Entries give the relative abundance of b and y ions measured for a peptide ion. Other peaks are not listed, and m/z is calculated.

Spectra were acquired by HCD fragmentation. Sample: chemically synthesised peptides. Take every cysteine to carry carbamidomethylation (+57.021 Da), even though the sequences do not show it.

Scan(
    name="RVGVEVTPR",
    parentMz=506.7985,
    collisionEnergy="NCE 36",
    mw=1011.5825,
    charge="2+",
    mz=[175.119, 272.172, 371.216, 373.219, 412.267, 472.288, 541.309, 601.330, 640.378, 700.399, 741.425, 757.420, 838.478, 856.489],
    intensity=[63, 42, 8, 10, 12, 60, 97, 21, 53, 5, 86, 93, 4, 100],
    annotation=["y1", "y2", "b7++", "y3", "b4", "y4", "b5", "y5", "b6", "y6", "b7", "y7", "b8", "y8"]
)

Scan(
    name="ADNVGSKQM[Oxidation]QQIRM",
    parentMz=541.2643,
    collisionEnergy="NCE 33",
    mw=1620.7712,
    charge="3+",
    mz=[150.058, 187.071, 301.114, 306.159, 400.183, 411.702, 419.243, 475.731, 539.778, 547.302, 583.294, 611.805, 661.339, 675.361, 718.361, 775.874, 822.396, 950.455, 1222.603],
    intensity=[3, 19, 30, 16, 4, 2, 11, 1, 16, 10, 13, 100, 19, 10, 15, 5, 12, 13, 2],
    annotation=["y1", "b2", "b3", "y2", "b4", "y6++", "y3", "y7++", "y8++", "y4", "y9++", "y10++", "y11++", "y5", "y12++", "y13++", "y6", "y7", "y10"]
)

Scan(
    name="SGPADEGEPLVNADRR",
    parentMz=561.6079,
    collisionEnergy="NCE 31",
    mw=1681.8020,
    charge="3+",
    mz=[145.061, 166.114, 175.119, 242.114, 259.146, 313.151, 331.220, 365.701, 428.178, 470.770, 517.284, 535.291, 563.802, 628.323, 631.327, 685.837, 721.355, 769.882, 798.392, 940.532],
    intensity=[5, 10, 8, 15, 2, 4, 12, 2, 3, 26, 1, 4, 51, 54, 2, 100, 83, 16, 3, 2],
    annotation=["b2", "y2++", "y1", "b3", "y4++", "b4", "y2", "y6++", "b5", "y8++", "y4", "y9++", "y10++", "y11++", "y5", "y12++", "y13++", "y14++", "y15++", "y8"]
)

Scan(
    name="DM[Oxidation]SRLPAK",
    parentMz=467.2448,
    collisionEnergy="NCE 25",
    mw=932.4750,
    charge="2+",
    mz=[147.113, 409.731, 619.287, 787.377],
    intensity=[67, 100, 33, 100],
    annotation=["y1", "y7++", "b5", "b7"]
)

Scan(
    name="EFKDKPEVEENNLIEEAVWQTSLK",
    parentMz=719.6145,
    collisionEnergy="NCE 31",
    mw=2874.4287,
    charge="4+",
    mz=[147.113, 260.197, 277.118, 347.229, 373.198, 381.711, 405.213, 431.245, 448.277, 487.228, 520.240, 524.923, 551.774, 576.335, 616.296, 672.325, 673.317, 705.348, 730.339, 745.388, 762.414, 786.881, 824.415, 843.423, 861.483, 907.944, 932.520, 972.465, 973.499, 1007.984, 1057.518, 1061.563, 1102.542, 1190.605, 1231.584, 1303.689, 1345.627],
    intensity=[21, 11, 6, 17, 8, 6, 3, 3, 33, 11, 6, 5, 3, 32, 11, 3, 24, 3, 85, 6, 100, 53, 3, 17, 41, 12, 24, 11, 12, 5, 3, 20, 3, 38, 3, 8, 3],
    annotation=["y1", "y2", "b2", "y3", "b6++", "y6++", "b3", "y7++", "y4", "b12+++", "b4", "b13+++", "b9++", "y5", "b10++", "b17+++", "b11++", "b18+++", "b12++", "b6", "y6", "b13++", "y21+++", "b14++", "y7", "b15++", "y8", "b16++", "b8", "b17++", "b18++", "y9", "b9", "y10", "b10", "y11", "b11"]
)

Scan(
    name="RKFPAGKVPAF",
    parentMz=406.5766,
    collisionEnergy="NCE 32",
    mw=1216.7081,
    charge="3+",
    mz=[143.105, 166.086, 216.640, 237.123, 265.166, 285.203, 300.684, 329.195, 334.176, 393.243, 432.272, 442.777, 491.303, 526.822, 600.362, 618.361, 657.383, 689.398, 785.478, 884.547],
    intensity=[2, 100, 14, 13, 13, 30, 9, 4, 59, 51, 45, 67, 8, 15, 14, 9, 17, 6, 19, 10],
    annotation=["b2++", "y1", "b3++", "y2", "b4++", "b2", "b5++", "b6++", "y3", "b7++", "b3", "b8++", "b9++", "b10++", "b5", "y6", "b6", "y7", "b7", "b8"]
)

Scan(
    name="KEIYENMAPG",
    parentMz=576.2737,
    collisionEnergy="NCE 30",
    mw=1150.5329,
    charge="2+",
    mz=[173.092, 244.129, 258.145, 371.229, 389.193, 534.292, 663.335, 777.378, 908.418, 979.455],
    intensity=[100, 4, 1, 2, 1, 2, 2, 10, 9, 19],
    annotation=["y2", "y3", "b2", "b3", "b6++", "b4", "b5", "b6", "b7", "b8"]
)

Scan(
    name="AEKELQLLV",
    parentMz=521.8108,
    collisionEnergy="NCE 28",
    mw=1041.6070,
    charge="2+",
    mz=[118.086, 201.087, 231.170, 329.182, 344.254, 350.187, 406.729, 458.225, 463.271, 472.313, 571.309, 699.367, 812.451, 842.535, 925.535],
    intensity=[21, 7, 31, 2, 2, 20, 20, 4, 3, 3, 10, 51, 100, 8, 13],
    annotation=["y1", "b2", "y2", "b3", "y3", "b6++", "b7++", "b4", "b8++", "y4", "b5", "b6", "b7", "y7", "b8"]
)

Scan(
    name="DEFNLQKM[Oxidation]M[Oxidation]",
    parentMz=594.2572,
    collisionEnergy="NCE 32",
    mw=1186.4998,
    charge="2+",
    mz=[166.053, 245.077, 313.089, 341.667, 392.145, 441.184, 472.222, 506.188, 569.242, 619.272, 682.326, 747.331, 796.369, 943.438, 1022.461],
    intensity=[27, 100, 37, 2, 16, 55, 4, 11, 38, 12, 36, 2, 26, 12, 2],
    annotation=["y1", "b2", "y2", "y5++", "b3", "y3", "y7++", "b4", "y4", "b5", "y5", "b6", "y6", "y7", "b8"]
)